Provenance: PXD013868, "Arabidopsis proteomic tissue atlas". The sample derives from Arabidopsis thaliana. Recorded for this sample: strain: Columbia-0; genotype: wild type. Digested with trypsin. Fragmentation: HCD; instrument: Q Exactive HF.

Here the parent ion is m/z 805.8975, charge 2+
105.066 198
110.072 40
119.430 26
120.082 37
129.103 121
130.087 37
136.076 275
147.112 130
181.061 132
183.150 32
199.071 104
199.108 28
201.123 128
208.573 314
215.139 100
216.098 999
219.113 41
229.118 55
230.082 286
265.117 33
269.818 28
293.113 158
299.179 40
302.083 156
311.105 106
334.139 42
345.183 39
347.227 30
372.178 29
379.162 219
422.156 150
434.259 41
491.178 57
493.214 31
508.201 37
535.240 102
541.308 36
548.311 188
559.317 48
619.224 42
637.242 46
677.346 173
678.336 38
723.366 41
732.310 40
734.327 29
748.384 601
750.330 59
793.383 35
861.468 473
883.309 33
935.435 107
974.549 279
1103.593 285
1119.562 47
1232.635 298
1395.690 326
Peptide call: SQYEELLAENSSLK (confidence 99%)
Modifications: none; Chemical formula: C69H111N17O27; Monoisotopic mass: 1609.7835 Da; Precursor error: -1.9 ppm; Explained intensity: 69%
Fragment matches: y1-18 (129.10), y1-17 (130.09), imm Y (136.08), y1 (147.11), b2-17 (199.07), SL internal (201.12), b2 (216.10), YE-28 internal (265.12), YE internal (293.11), y3 (347.23), EEL internal (372.18), b3 (379.16), YEE internal (422.16), y4 (434.26), b4-17 (491.18), b4 (508.20), YEEL internal (535.24), b5 (637.24), y6 (677.35), b6-18 (732.31), y7 (748.38), b6 (750.33), y8 (861.47), y9 (974.55), y10 (1103.59), y11 (1232.64), y12 (1395.69)